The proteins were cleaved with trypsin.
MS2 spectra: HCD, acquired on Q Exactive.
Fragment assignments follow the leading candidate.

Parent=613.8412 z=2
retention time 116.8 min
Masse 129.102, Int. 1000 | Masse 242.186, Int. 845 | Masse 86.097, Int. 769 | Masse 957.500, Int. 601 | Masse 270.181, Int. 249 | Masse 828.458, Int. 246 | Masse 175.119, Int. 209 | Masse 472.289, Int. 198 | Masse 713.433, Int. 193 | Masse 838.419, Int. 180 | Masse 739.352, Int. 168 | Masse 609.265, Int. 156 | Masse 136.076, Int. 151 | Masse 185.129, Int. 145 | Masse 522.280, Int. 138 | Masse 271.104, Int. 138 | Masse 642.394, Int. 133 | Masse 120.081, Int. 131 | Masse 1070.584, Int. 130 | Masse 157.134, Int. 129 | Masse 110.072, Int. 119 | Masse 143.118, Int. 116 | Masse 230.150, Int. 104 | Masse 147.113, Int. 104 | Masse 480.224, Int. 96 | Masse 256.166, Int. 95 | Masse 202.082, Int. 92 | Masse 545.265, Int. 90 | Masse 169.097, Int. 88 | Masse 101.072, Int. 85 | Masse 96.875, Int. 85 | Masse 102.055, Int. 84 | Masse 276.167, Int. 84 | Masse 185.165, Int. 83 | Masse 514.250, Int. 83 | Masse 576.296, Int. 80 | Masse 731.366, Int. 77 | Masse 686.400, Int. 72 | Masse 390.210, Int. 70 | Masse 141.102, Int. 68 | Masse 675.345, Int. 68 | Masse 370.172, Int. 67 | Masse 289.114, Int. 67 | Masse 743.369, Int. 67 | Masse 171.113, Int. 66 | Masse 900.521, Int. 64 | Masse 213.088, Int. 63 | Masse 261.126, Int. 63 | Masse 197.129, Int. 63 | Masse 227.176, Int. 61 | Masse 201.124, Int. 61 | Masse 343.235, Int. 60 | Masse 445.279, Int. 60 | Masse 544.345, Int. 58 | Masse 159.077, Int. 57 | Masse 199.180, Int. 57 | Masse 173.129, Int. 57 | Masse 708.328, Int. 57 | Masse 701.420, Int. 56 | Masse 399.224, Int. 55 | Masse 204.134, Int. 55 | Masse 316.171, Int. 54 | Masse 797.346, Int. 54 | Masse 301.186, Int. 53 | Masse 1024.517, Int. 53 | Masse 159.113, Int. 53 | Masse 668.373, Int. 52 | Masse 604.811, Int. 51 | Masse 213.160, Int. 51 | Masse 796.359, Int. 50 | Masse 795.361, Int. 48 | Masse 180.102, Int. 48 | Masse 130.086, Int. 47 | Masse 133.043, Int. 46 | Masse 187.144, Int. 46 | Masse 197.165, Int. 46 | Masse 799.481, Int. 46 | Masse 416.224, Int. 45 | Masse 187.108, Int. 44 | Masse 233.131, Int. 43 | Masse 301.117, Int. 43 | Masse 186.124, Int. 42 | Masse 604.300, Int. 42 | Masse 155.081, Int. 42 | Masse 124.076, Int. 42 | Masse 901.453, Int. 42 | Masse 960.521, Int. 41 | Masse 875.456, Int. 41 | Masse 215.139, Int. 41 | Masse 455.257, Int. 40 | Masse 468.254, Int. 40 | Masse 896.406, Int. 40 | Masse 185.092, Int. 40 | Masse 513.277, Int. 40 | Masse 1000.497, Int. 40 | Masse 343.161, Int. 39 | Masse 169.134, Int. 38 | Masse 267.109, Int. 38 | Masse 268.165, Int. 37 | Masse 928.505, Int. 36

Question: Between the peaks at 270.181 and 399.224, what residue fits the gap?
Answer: Difference 129.043, in line with glutamate (E) (residue mass 129.043).

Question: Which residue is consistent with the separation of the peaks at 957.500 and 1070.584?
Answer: Difference 113.084, in line with leucine or isoleucine (L/I) (residue mass 113.084).

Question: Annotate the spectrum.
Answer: 175.119 y1 +R | 276.167 y2 +T | 472.289 y4 +PV | 642.394 y6 +GL | 713.433 y7 +A | 828.458 y8 +D | 957.500 y9 +E | 1070.584 y10 +L | 270.181 b2 +(+57.02)-VL | 399.224 b3 +E | 514.250 b4 +D | 455.257 y4-NH3 | 129.102 a1 | 242.186 a2 | 143.118 int GL-CO | 169.134 int PV-CO | 171.113 int GL | 173.129 int VT-CO | 197.129 int PV | 201.124 int VT | 268.165 int GLP | 86.097 imm L/I | 102.055 imm E

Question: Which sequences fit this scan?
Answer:
* (+57.02)-VLEDAGLPVTR | highly likely